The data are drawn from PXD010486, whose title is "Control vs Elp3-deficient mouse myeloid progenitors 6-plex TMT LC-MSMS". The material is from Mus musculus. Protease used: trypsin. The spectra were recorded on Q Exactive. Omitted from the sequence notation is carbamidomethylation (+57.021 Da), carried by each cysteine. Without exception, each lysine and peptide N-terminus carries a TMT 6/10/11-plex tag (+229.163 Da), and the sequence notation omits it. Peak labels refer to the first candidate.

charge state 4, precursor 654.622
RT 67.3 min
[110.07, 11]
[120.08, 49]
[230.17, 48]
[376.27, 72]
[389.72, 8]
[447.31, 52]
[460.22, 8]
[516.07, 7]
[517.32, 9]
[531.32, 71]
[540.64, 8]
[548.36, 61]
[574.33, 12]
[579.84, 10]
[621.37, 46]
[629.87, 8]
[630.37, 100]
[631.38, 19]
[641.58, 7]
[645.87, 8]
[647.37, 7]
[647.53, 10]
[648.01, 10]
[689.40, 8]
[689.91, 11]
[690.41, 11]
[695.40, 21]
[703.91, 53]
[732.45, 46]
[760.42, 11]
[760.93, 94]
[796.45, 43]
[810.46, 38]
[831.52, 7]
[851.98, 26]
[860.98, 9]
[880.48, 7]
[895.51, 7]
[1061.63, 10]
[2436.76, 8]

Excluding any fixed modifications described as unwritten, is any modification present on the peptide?
Reportable modification: yes; oxidation on M16.

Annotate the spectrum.
120.08 imm(F), 230.17 intact tag, 376.27 y1, 389.72 y5-18^2, 447.31 y2, 460.22 int(PTFN), 531.32 b7^2, 548.36 y3, 579.84 b8^2, 621.37 b9-18^2, 630.37 b9^2, 695.40 y4, 703.91 b10^2, 732.45 y5-64, 760.93 b11^2, 796.45 y5, 810.46 b12^2, 831.52 y6-64, 851.98 b13-18^2, 860.98 b13^2, 895.51 y6, 1061.63 b7

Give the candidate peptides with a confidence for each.
* TKSTGGAPTFNVTVTM[Oxidation]TAK [almost certain, 99%]

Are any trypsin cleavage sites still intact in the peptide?
The missed-cleavage count is 1, with no cut after K2.